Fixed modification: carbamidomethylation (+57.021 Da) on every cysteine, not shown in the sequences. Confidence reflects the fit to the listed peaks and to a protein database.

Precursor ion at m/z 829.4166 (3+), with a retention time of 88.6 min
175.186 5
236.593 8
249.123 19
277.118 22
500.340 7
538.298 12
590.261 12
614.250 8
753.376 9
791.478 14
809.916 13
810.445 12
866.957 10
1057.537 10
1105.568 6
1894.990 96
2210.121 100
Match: FESEVYILSKDEGGRHTPFFK
Estimated probability: 90%
Calculated monoisotopic mass: 2485.2278 Da
Bonds covered: 5 of 20
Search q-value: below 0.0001
Residues whose order the peaks leave open: F1-E2, S3-V5, Y6-I7, S9-T17, P18-K21
Peaks accounted for: 249.12 = a2; 277.12 = b2; 538.30 = y4; 753.38 = y13^2; 809.92 = y14^2; 1105.57 = y19^2; 1894.99 = y16; 2210.12 = y19

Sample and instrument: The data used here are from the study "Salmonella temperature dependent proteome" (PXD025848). Species of origin: Salmonella enterica subsp. enterica serovar Typhimurium str. 14028S. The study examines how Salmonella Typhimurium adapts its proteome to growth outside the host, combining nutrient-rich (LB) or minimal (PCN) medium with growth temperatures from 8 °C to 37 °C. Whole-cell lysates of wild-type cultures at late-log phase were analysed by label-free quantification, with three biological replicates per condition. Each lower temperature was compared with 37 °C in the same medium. Conditions of this sample: strain: 14028s (NCTC 12023); genotype: wild type; material: whole cell lysate; treatment: growth temperature 20 °C; medium: LB medium. Proteins were digested with trypsin. The experiment used Q Exactive as its mass spectrometer.